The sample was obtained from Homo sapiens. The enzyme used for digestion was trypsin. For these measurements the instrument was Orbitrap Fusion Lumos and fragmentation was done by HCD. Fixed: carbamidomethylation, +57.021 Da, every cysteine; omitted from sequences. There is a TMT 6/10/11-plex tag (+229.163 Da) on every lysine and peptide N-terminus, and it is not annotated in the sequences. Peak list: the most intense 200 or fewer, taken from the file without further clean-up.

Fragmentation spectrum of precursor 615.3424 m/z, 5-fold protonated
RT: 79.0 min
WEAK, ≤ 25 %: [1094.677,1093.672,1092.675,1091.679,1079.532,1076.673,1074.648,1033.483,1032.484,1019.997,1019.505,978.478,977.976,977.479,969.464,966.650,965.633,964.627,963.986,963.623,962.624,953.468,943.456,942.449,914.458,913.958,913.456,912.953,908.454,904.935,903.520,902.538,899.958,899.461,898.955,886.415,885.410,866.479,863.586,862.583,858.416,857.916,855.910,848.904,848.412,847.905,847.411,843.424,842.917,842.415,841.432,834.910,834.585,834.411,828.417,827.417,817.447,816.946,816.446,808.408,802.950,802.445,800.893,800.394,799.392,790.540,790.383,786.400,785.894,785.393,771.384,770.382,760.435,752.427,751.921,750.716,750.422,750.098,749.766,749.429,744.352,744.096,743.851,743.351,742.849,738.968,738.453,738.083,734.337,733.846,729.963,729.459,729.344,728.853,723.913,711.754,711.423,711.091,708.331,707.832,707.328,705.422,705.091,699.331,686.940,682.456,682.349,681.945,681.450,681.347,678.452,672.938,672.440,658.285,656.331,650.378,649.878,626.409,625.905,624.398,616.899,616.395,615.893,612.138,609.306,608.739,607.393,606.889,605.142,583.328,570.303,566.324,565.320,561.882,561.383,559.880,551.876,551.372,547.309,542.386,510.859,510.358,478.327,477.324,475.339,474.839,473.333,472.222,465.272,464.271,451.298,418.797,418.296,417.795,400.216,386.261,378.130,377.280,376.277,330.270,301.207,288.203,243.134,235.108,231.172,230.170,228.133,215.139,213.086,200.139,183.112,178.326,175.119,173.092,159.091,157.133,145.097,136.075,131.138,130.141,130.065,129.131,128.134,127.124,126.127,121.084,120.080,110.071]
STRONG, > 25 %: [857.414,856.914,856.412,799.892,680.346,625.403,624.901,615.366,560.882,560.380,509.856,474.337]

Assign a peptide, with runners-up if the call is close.
AYTN(+0.98)FDAERDALNIETAIKTK (prob. 0.99)

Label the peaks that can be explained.
120.080: immonium F
121.084: immonium F iso1
126.127: tag reporter
127.124: tag reporter
128.134: tag reporter
129.131: tag reporter
130.141: tag reporter
131.138: tag reporter
136.075: immonium Y
145.097: int TA-CO
173.092: int TA
200.139: int LN-CO
215.139: int IE-CO
228.133: int LN
230.170: intact tag
231.172: intact tag iso1
243.134: int IE
301.207: b1
376.277: y1
377.280: y1 iso1
378.130: int N(+0.98)FD
417.795: y3++
418.296: y3++ iso1
418.797: y3++ iso2
464.271: b2
465.272: b2 iso1
474.337: y4++
474.839: y4++ iso1
475.339: y4++ iso2
477.324: y2
478.327: y2 iso1
509.856: y5++
510.358: y5++ iso1
510.859: y5++ iso2
542.386: int AIK
547.309: b3-H2O
551.372: y6-H2O++
551.876: y6-H2O++ iso1
560.380: y6++
560.882: y6++ iso1
561.383: y6++ iso2
561.882: y6++ iso3
565.320: b3
566.324: b3 iso1
624.901: y7++
625.403: y7++ iso1
625.905: y7++ iso2
626.409: y7++ iso3
672.440: y8-H2O++
672.938: y8-H2O++ iso1
680.346: b4
681.347: b4 iso1
681.450: y8++
682.349: b4 iso2
707.328: b10++
707.832: b10++ iso1
708.331: b10++ iso2
711.091: y15+++
711.423: y15+++ iso1
711.754: y15+++ iso2
729.459: y9-H2O++
729.963: y9-H2O++ iso1
733.846: b11-H2O++
734.337: b11-NH3++
742.849: b11++
743.351: b11++ iso1
743.851: b11++ iso2
744.352: b11++ iso3
749.429: y16+++
749.766: y16+++ iso1
750.098: y16+++ iso2
790.383: b12-H2O++
799.392: b12++
799.892: b12++ iso1
800.394: b12++ iso2
800.893: b12++ iso3
827.417: b5
828.417: b5 iso1
834.585: y3
847.411: b13-H2O++
847.905: b13-NH3++
848.412: b13-NH3++ iso1
856.412: b13++
856.914: b13++ iso1
857.414: b13++ iso2
857.916: b13++ iso3
912.953: b14++
913.456: b14++ iso1
913.958: b14++ iso2
914.458: b14++ iso3
942.449: b6
943.456: b6 iso1
977.479: b15++
977.976: b15++ iso1
978.478: b15++ iso2

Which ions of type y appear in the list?
y1, y2, y3, y4, y5, y6, y7, y8, y15 and y16.

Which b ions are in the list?
b1, b2, b3, b4, b5, b6, b10, b11, b12, b13, b14 and b15.

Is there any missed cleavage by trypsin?
No cut occurred after R9 and K19, so the count is 2.

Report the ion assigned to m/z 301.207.
That's b1 at m/z 301.207, in other words the first residue (A), charge 1+.